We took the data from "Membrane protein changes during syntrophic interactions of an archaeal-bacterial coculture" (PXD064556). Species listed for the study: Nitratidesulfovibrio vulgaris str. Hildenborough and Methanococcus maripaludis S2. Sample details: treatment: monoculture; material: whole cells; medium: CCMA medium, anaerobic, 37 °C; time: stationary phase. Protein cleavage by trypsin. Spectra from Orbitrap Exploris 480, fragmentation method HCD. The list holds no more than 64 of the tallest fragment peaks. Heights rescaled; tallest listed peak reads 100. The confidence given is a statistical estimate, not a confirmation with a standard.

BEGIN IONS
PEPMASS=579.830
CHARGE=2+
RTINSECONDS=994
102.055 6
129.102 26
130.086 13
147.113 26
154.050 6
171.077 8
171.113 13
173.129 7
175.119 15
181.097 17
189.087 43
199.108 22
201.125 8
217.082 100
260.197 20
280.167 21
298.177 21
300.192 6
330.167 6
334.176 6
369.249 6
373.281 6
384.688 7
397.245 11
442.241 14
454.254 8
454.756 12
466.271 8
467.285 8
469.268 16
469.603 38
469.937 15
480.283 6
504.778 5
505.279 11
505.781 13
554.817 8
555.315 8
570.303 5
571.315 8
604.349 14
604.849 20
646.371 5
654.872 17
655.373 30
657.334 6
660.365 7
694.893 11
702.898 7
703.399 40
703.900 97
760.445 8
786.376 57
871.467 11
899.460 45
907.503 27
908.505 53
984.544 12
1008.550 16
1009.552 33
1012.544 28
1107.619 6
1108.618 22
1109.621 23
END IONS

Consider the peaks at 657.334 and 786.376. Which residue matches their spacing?
Observed 129.042, residue mass 129.043, matched to glutamate (E).

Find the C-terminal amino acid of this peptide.
Lysine, K.

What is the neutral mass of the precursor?
Neutral mass = 2 × (m/z − 1.00728) = 1157.645 Da.

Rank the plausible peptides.
- RGLDQSEILK (secure, 99%)

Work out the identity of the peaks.
147.113 is y1; 260.197 is y2; 373.281 is y3; 442.241 is b4; 570.303 is b5; 657.334 is b6; 786.376 is b7; 899.460 is b8; 1012.544 is b9; 129.102 is y1-H2O; 130.086 is y1-NH3; 984.544 is y9-H2O; 384.688 is b7-H2O^2; 871.467 is a8; 571.315 is precursor-NH3^2; 102.055 is immonium E
Probably mixed in: SEIPTVVTPTKDYKR (3+, m/z 578.65): 175.119 is y1; 217.082 is b2; 330.167 is b3; 907.503 is y7; 1008.550 is y8; 1107.619 is y9